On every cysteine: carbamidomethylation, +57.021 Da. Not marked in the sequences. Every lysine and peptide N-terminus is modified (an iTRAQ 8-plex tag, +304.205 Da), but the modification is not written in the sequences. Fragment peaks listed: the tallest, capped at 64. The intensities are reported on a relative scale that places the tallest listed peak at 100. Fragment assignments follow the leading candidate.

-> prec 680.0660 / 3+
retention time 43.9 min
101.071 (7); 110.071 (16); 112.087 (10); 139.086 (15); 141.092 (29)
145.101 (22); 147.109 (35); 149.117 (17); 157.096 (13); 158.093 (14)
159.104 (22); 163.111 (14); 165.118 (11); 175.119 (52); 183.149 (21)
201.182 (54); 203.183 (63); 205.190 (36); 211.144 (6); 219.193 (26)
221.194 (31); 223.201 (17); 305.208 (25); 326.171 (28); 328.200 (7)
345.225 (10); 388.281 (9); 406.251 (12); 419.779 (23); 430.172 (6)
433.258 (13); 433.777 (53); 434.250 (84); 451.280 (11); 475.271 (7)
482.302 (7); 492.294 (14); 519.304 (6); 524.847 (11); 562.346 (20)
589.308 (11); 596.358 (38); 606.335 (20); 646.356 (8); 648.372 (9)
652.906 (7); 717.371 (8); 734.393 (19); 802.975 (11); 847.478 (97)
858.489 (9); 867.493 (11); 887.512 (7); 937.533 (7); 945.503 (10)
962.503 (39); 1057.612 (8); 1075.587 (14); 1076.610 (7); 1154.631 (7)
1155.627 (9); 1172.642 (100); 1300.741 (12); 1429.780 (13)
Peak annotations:
y1: 175.119
y3: 345.225
y4: 492.294
y5: 606.335
y6: 734.393
y7: 847.478
y8: 962.503
y9: 1075.587
y10: 1172.642
y11^2: 802.975
b1: 434.250
b2^2: 433.777
b3^2: 482.302
b5^2: 596.358
b6^2: 652.906
y1-NH3: 158.093
y3-NH3: 328.200
y4-NH3: 475.271
y5-NH3: 589.308
y6-NH3: 717.371
y10-H2O: 1154.631
b10-NH3^2: 867.493
PI-CO internal: 183.149
PI internal: 211.144
PID internal: 326.171
immonium Q: 101.071
immonium R-NH3: 112.087
y10-H2O iso1: 1155.627
Best candidate: EKPIDLQNFGLR, 99%
Modified residues: only the fixed ones
Calculated monoisotopic mass: 2037.1832 Da
Mass error: -3.5 ppm
Intensity explained: 52%
Backbone bonds with an ion: 10 of 11

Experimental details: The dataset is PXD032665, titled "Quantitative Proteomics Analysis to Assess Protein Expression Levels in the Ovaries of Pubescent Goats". Organism(s): Capra hircus. Conditions of this sample: strain: Anhui white goat; material: ovary; itraq mix: prepubertal and pubertal ovaries. Digestion enzyme: trypsin. Analysis was carried out on Q Exactive HF.